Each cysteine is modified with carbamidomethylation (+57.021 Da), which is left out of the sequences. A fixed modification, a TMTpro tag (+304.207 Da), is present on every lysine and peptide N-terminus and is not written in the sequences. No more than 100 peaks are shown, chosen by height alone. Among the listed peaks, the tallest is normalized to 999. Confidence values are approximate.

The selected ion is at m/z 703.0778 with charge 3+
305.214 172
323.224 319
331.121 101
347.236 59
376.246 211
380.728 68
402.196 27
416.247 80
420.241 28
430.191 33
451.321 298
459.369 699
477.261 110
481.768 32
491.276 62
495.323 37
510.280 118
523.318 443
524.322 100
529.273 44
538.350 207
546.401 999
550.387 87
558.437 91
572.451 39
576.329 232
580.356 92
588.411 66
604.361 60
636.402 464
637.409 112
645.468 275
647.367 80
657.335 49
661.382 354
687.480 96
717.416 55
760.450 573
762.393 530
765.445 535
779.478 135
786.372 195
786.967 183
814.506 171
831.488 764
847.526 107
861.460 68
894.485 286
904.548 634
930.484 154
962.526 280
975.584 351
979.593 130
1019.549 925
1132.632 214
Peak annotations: none made
Proposed sequence: unassigned
Neutral mass: 2106.212 Da

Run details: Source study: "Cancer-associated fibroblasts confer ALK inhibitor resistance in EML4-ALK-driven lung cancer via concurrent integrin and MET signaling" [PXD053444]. The origin of the sample is Homo sapiens. The protein sample was treated with trypsin for digestion. Acquisition instrument: Q Exactive.